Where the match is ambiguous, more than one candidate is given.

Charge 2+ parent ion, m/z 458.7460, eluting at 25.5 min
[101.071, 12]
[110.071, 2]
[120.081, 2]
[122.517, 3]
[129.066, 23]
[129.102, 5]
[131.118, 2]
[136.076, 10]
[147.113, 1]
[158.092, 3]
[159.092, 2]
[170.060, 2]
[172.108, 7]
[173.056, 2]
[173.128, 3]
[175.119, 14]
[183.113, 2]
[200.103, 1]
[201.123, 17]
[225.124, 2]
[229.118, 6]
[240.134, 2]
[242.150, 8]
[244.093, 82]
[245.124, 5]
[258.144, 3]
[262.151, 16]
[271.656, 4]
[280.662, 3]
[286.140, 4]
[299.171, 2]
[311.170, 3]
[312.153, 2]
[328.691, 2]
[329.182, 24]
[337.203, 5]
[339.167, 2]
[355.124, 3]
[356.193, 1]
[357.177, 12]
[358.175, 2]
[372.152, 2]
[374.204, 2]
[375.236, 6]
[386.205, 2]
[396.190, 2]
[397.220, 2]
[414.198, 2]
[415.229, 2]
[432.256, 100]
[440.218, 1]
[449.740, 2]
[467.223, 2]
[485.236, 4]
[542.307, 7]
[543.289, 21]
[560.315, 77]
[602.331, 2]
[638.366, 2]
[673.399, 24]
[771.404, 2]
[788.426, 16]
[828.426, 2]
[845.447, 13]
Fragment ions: [(432.256, "y4"), (244.093, "b3"), (560.315, "y5"), (673.399, "y6"), (329.182, "a4"), (129.066, "b2"), (543.289, "y5-NH3"), (201.123, "internal LS"), (262.151, "y2"), (788.426, "y7"), (175.119, "y1"), (845.447, "y8"), (357.177, "b4"), (101.071, "a2"), (242.150, "internal LQ"), (542.307, "y5-H2O"), (375.236, "y3"), (229.118, "internal DL"), (245.124, "y2-NH3"), (337.203, "y6^2"), (286.140, "internal GDL"), (271.656, "y5-H2O^2"), (485.236, "b5"), (173.128, "internal LS-CO"), (158.092, "y1-NH3"), (280.662, "y5^2"), (258.144, "internal GLS"), (449.740, "precursor-H2O^2"), (415.229, "y4-NH3"), (771.404, "y7-NH3"), (240.134, "internal GLS-H2O"), (328.691, "y6-NH3^2"), (828.426, "y8-NH3"), (467.223, "b5-H2O"), (183.113, "internal LS-H2O"), (173.056, "internal GD"), (299.171, "internal LQG"), (339.167, "b4-H2O"), (414.198, "internal GDLQ"), (386.205, "y7-NH3^2")]
Proposed sequence: AGDLQGLSR (very strong)
Modifications: none; Molecular formula: C37H65N13O14; Calculated mass: 915.4774 Da; Error: +0.1 ppm; Intensity explained: 90%; Protein: Protein KRBA1 (KRBA1, A5PL33); Protein positions: 897-905; Species: Homo sapiens

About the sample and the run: Organism of origin: Homo sapiens. Sample conditions: strain: HEK293T; medium: DMEM with 10% fetal calf serum and 2 mM glutamine; method: Q Exactive, HCD, label-free. Digest: trypsin. The method of fragmentation was HCD.